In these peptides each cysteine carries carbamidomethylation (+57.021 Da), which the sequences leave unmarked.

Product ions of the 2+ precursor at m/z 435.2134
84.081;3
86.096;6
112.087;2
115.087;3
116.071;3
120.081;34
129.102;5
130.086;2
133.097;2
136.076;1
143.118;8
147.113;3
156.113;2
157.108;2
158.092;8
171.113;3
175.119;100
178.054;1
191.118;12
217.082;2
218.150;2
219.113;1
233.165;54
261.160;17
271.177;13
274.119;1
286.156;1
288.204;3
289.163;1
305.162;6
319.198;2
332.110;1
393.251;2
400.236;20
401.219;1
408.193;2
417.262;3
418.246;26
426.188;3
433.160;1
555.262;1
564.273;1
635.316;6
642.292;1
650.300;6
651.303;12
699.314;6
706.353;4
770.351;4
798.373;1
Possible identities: {"VAGSFM[+15.9949]NK": "confident"}
Modifications: oxidation on M6; Calculated monoisotopic mass: 868.4113 Da; Matched intensity: 20%; Cleavages seen: 6 of 7; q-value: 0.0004; Protein match: Protein root UVB sensitive 2 (KIW84_032055, A0A9D5B1Q2); Protein positions: 45-52; Taxon: Pisum sativum; Observed mass: 868.412 Da
Assigned peaks:
y1: 147.113
y3: 408.193
y4: 555.262
y5: 642.292
y6: 699.314
y7: 770.351
b2: 171.113
y1-H2O: 129.102
y1-NH3: 130.086
y6-CH4SO: 635.316
y7-CH4SO: 706.353
a2: 143.118
K-NH3 immonium: 84.081
F immonium: 120.081

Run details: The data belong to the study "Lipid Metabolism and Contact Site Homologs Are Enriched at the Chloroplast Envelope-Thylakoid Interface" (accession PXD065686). Sample: Lathyrus oleraceus. Sample conditions: material: chloroplast membrane fraction; extract: sucrose gradient membrane fraction, in-gel tryptic digest. The enzyme used for digestion was trypsin. The data come from Orbitrap Eclipse.